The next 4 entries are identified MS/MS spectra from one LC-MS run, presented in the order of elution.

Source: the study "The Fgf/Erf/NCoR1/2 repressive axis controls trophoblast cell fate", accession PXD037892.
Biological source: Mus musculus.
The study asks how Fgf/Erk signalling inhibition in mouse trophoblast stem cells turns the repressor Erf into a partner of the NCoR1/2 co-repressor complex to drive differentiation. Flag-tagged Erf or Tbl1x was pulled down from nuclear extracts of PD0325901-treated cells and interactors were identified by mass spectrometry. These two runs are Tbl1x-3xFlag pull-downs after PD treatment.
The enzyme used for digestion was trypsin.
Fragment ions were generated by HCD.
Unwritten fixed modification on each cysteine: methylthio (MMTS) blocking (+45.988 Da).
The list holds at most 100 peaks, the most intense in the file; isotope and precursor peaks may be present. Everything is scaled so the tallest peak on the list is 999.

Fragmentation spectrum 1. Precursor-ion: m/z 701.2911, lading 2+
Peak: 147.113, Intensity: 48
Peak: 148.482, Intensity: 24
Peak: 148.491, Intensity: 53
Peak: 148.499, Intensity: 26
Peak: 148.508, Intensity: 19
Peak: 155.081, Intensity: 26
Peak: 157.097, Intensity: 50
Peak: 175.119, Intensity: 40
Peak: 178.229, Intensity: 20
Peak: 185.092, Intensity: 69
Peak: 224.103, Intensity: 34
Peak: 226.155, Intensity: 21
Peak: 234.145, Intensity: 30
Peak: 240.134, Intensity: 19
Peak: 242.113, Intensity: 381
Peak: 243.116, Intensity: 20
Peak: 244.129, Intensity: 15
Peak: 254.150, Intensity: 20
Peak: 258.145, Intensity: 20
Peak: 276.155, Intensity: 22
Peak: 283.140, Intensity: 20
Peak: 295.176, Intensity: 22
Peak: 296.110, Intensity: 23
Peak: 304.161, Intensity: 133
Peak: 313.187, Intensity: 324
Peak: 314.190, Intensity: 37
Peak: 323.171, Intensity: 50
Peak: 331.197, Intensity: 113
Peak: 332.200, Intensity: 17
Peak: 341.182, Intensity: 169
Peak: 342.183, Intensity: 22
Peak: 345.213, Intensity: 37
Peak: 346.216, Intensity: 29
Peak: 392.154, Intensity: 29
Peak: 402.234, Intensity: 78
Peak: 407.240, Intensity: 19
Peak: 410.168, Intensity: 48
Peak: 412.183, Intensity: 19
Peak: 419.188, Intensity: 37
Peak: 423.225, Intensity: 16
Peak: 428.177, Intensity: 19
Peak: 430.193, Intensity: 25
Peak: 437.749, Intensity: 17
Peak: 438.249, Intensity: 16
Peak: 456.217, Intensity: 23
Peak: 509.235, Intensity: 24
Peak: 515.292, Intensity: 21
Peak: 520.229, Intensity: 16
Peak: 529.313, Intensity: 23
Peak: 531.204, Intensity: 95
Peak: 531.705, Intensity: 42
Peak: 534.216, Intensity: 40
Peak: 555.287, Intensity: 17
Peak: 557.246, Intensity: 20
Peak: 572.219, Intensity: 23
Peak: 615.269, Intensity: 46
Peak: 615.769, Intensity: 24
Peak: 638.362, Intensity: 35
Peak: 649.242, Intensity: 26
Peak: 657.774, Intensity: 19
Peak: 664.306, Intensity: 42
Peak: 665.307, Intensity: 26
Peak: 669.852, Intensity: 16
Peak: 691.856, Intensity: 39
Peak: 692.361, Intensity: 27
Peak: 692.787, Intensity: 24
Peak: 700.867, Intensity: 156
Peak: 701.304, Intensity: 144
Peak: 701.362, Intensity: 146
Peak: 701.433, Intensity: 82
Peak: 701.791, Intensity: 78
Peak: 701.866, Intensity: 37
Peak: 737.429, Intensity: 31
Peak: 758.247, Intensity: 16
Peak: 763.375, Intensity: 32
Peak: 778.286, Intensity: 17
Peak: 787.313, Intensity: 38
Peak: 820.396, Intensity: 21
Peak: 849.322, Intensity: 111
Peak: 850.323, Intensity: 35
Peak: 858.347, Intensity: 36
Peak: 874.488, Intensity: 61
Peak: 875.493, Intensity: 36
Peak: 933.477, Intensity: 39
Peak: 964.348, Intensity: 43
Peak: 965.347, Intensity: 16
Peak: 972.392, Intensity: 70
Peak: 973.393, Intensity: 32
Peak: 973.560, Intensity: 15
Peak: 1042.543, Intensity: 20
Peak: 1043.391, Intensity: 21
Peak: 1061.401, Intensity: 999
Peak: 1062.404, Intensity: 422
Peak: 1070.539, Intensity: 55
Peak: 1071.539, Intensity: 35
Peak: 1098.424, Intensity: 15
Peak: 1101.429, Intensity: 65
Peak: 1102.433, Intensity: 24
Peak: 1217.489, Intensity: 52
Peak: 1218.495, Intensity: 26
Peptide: SPGVPDAEDDDER - 99%
Theoretical neutral mass: 1400.5692 Da
Intensity explained: 57%
From protein: Retrotransposon-derived protein PEG10 (Peg10, Q7TN75)
Taxon: Mus musculus
Peak labels: 155.081 is int. PG | 157.097 is a2+ | 175.119 is y1+ | 185.092 is b2+ | 224.103 is b3-H2O+ | 242.113 is b3+ | 243.116 is b3+ M+1 | 254.150 is int. PGV | 304.161 is y2+ | 313.187 is a4+ | 314.190 is a4+ M+1 | 323.171 is b4-H2O+ | 341.182 is b4+ | 342.183 is b4+ M+1 | 419.188 is y3+ | 531.204 is y9++ | 531.705 is y9++ M+1 | 534.216 is y4+ | 649.242 is y5+ | 657.774 is y12++ | 778.286 is y6+ | 849.322 is y7+ | 850.323 is y7+ M+1 | 964.348 is y8+ | 965.347 is y8+ M+1 | 1043.391 is y9-H2O+ | 1061.401 is y9+ | 1062.404 is y9+ M+1 | 1098.424 is b11+ | 1217.489 is y11+ | 1218.495 is y11+ M+1

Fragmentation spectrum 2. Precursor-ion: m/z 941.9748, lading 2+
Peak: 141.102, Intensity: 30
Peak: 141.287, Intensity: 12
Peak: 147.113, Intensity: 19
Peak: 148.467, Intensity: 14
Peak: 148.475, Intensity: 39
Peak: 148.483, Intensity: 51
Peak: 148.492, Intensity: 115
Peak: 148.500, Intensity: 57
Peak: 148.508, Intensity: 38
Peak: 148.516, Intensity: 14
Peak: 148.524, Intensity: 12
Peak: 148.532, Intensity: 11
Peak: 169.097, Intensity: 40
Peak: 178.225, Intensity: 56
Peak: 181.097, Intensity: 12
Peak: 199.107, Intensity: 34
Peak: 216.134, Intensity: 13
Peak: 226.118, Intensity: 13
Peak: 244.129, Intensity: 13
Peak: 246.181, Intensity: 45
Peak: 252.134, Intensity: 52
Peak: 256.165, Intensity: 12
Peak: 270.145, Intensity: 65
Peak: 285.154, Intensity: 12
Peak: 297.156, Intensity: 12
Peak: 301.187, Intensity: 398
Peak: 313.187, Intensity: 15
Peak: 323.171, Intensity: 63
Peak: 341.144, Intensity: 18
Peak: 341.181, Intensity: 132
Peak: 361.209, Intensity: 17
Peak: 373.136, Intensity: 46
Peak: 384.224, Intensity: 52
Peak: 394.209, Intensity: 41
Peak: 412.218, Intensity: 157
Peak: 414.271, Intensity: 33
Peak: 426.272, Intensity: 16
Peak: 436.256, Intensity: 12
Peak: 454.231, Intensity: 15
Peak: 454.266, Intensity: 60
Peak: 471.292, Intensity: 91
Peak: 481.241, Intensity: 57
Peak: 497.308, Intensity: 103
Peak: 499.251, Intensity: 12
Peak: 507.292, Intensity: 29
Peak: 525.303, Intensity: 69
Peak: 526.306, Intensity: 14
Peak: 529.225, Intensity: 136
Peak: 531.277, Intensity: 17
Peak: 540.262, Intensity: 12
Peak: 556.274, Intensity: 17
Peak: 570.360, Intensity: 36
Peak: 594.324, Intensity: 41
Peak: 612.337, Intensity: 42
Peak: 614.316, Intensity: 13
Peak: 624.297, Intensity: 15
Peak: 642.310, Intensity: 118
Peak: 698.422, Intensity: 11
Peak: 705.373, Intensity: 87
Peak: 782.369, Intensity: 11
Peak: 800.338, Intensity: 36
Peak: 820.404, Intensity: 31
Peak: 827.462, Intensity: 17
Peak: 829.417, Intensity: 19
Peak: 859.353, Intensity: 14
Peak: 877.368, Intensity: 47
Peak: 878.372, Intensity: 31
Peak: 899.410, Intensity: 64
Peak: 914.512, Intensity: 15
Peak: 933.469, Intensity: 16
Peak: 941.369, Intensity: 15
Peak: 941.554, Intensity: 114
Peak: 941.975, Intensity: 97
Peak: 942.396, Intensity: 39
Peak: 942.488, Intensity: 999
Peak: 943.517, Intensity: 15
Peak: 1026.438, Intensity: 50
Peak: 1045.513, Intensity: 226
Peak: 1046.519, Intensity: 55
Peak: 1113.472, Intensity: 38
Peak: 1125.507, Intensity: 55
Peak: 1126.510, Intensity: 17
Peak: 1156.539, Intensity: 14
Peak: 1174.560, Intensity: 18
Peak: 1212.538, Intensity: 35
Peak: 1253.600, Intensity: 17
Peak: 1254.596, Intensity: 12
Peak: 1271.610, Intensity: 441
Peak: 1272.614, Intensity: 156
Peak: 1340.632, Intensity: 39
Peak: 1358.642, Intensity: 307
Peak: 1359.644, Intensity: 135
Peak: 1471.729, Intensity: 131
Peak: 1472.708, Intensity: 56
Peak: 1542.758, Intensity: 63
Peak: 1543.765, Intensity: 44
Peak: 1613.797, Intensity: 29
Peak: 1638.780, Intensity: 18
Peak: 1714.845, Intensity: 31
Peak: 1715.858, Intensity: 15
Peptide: APTAALSPEPQDSKEDVK - 99%
Theoretical neutral mass: 1881.9320 Da
Intensity explained: 50%
Peak labels: 141.102 is a2+ | 147.113 is y1+ | 169.097 is b2+ | 181.097 is int. PT-H2O | 199.107 is int. PT | 216.134 is int. SK | 226.118 is int. PQ | 244.129 is int. TAA | 246.181 is y2+ | 252.134 is b3-H2O+ | 256.165 is int. AAL | 270.145 is b3+ | 313.187 is a4+ | 323.171 is b4-H2O+ | 341.144 is int. PQD | 341.181 is b4+ | 361.209 is y3+ | 384.224 is a5+ | 394.209 is b5-H2O+ | 412.218 is b5+ | 454.266 is int. PTAAL | 497.308 is a6+ | 507.292 is b6-H2O+ | 525.303 is b6+ | 526.306 is b6+ M+1 | 556.274 is int. PQDSK | 594.324 is b7-H2O+ | 612.337 is b7+ | 705.373 is y6+ | 820.404 is y7+ | 933.469 is precursor-NH3++ | 941.975 is precursor++ | 1045.513 is y9+ | 1046.519 is y9+ M+1 | 1156.539 is y10-H2O+ | 1174.560 is y10+ | 1253.600 is y11-H2O+ | 1254.596 is y11-H2O+ M+1 | 1271.610 is y11+ | 1272.614 is y11+ M+1 | 1340.632 is y12-H2O+ | 1358.642 is y12+ | 1359.644 is y12+ M+1 | 1471.729 is y13+ | 1542.758 is y14+ | 1543.765 is y14+ M+1 | 1613.797 is y15+ | 1714.845 is y16+ | 1715.858 is y16+ M+1

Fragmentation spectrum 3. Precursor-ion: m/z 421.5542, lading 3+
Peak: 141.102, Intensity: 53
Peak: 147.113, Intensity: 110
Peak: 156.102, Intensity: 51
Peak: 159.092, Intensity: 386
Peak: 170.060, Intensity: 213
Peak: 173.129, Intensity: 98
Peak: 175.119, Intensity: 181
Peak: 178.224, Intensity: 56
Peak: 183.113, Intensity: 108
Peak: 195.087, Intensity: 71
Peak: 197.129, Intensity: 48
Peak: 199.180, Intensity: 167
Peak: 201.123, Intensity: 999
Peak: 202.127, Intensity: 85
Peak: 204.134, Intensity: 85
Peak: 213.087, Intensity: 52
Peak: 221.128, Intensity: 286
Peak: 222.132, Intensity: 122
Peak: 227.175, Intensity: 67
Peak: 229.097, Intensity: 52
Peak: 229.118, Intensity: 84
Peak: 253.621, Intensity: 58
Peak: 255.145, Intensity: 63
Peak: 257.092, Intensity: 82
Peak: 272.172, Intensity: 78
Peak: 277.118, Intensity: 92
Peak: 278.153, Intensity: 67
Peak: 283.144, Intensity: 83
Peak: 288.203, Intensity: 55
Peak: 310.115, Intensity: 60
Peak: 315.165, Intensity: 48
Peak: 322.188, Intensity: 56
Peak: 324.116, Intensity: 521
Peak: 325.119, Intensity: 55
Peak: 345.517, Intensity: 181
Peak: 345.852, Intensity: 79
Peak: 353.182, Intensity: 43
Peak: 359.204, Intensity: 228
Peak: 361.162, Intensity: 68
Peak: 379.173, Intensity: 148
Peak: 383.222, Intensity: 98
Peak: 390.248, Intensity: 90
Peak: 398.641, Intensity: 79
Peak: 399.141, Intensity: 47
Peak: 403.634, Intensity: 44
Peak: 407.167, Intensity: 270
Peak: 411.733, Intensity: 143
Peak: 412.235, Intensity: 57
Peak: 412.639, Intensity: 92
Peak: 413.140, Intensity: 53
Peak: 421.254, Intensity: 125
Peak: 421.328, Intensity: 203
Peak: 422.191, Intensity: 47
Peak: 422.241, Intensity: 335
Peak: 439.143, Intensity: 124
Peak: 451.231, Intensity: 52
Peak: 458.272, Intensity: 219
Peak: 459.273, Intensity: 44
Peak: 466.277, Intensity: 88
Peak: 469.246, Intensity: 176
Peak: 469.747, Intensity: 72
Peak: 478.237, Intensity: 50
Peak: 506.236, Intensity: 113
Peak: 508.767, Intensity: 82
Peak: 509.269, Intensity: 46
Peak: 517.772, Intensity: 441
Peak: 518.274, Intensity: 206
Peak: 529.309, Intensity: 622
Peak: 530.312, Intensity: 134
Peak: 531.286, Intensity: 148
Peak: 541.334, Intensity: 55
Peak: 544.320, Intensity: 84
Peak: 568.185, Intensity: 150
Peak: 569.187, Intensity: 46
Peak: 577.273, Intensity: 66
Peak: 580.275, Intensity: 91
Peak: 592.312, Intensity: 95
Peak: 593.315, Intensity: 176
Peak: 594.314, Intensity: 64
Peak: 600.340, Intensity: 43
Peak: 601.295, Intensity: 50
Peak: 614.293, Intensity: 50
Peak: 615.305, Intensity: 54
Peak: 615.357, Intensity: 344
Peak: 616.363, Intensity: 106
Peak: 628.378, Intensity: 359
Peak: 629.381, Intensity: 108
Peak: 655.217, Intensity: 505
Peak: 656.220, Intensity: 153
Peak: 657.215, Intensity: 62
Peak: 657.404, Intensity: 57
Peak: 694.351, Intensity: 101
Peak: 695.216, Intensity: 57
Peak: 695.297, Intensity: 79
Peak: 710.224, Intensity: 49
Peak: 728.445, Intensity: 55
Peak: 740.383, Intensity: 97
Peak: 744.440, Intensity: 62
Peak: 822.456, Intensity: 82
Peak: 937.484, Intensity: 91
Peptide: DLPDGHVAVSPR - 99%
Theoretical neutral mass: 1261.6415 Da
Intensity explained: 44%
From protein: Isoform 10 of Calmodulin-regulated spectrin-associated protein 3 (Camsap3, Q80VC9-10)
Taxon: Mus musculus
Peak labels: 175.119 is y1+ | 201.123 is a2+ | 202.127 is a2+ M+1 | 221.128 is y4-NH3++ | 229.118 is b2+ | 255.145 is y2-NH3+ | 272.172 is y2+ | 310.115 is int. DGH | 345.517 is y10+++ | 345.852 is y10+++ M+1 | 359.204 is y3+ | 383.222 is y7++ | 407.167 is int. PDGH | 411.733 is y8++ | 412.235 is y8++ M+1 | 458.272 is y4+ | 459.273 is y4+ M+1 | 469.246 is y9++ | 469.747 is y9++ M+1 | 506.236 is int. PDGHV | 508.767 is y10-H2O++ | 509.269 is y10-H2O++ M+1 | 517.772 is y10++ | 518.274 is y10++ M+1 | 529.309 is y5+ | 530.312 is y5+ M+1 | 577.273 is int. PDGHVA | 628.378 is y6+ | 629.381 is y6+ M+1 | 822.456 is y8+ | 937.484 is y9+

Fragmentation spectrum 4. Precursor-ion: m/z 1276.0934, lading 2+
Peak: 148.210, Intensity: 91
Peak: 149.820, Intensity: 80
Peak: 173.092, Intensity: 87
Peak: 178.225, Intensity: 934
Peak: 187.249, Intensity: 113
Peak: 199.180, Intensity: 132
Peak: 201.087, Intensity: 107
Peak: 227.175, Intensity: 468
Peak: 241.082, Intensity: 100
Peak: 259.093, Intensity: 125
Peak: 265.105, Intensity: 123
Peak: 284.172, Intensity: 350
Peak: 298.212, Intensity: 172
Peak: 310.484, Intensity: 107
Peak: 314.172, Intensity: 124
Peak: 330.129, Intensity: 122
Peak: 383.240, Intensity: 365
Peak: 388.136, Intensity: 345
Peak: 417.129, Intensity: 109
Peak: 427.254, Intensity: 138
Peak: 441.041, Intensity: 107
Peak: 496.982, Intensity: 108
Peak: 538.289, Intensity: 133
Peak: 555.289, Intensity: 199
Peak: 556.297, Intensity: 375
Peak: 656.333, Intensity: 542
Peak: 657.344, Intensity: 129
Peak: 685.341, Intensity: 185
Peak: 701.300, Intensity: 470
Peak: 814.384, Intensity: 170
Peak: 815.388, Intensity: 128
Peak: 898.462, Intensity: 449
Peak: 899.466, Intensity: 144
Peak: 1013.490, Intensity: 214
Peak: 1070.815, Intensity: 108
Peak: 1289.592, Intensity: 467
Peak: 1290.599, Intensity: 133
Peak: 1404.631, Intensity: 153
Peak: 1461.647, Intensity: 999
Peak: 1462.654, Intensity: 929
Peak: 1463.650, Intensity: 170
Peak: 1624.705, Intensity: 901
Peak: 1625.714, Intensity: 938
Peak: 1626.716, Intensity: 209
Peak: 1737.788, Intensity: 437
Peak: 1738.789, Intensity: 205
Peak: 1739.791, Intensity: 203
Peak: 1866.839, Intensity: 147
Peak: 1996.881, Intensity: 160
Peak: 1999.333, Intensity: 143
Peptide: ILAEEEELYGDFEDLETGDVHK - 99%
Theoretical neutral mass: 2550.1650 Da
Intensity explained: 82%
From protein: MKIAA0187 protein (Bms1, Q6ZQH0)
Taxon: Mus musculus
Peak labels: 173.092 is int. AE-CO | 199.180 is a2+ | 201.087 is int. AE | 227.175 is b2+ | 241.082 is int. EE-H2O | 259.093 is int. EE | 284.172 is y2+ | 298.212 is b3+ | 314.172 is int. LAE | 330.129 is int. AEE | 383.240 is y3+ | 388.136 is int. EEE | 427.254 is b4+ | 538.289 is b5-H2O+ | 555.289 is y5+ | 556.297 is b5+ | 656.333 is y6+ | 657.344 is a6+ | 685.341 is b6+ | 814.384 is b7+ | 815.388 is b7+ M+1 | 898.462 is y8+ | 899.466 is y8+ M+1 | 1013.490 is y9+ | 1289.592 is y11+ | 1290.599 is y11+ M+1 | 1404.631 is y12+ | 1461.647 is y13+ | 1462.654 is y13+ M+1 | 1463.650 is y13+ M+2 | 1624.705 is y14+ | 1625.714 is y14+ M+1 | 1626.716 is y14+ M+2 | 1737.788 is y15+ | 1738.789 is y15+ M+1 | 1739.791 is y15+ M+2 | 1866.839 is y16+ | 1996.881 is b17+